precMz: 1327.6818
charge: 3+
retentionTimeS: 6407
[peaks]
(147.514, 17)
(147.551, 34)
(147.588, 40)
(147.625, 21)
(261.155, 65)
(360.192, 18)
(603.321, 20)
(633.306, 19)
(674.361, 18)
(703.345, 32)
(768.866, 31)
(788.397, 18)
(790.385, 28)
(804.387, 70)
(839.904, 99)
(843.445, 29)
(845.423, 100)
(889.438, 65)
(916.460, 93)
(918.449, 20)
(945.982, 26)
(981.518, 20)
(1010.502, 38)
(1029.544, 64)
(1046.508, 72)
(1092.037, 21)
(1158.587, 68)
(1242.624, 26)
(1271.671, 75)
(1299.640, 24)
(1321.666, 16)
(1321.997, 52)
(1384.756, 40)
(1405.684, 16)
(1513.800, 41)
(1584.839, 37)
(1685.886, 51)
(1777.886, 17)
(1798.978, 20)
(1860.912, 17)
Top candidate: GNYAERVGAGAPVYMAAVLEYLTAEILELAGNAARDNK
Assignment confidence: 0.99
PTMs: none
Error: +3.4 ppm
Observed mass: 3980.024 Da
Order not fixed by the main ion series: G1-V7, G8-A9, G10-A11, P12-V13, A34-D36, N37-K38
Peaks accounted for: 261.155: y2, 360.192: internal PVY, 603.321: y5, 633.306: internal PVYMAA, 674.361: y6, 703.345: b14^2, 768.866: b15^2, 788.397: y7, 790.385: b7, 804.387: b16^2, 839.904: b17^2, 843.445: y16^2, 845.423: y8, 889.438: b18^2, 916.460: y9, 918.449: b9, 945.982: b19^2, 981.518: y18^2, 1010.502: b20^2, 1029.544: y10, 1046.508: b11, 1092.037: b21^2, 1158.587: y11, 1242.624: b13, 1271.671: y12, 1321.666: prec-H2O^3, 1321.997: prec-NH3^3, 1384.756: y13, 1405.684: b14, 1513.800: y14, 1584.839: y15, 1685.886: y16, 1777.886: b18, 1798.978: y17

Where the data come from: Sample: Mus musculus. Sample details: strain: C57BL/10J; extract: SDS lysate, MED FASP LysC and trypsin digest. Peptides were produced with trypsin as the protease. Acquisition: HCD on Q Exactive HF.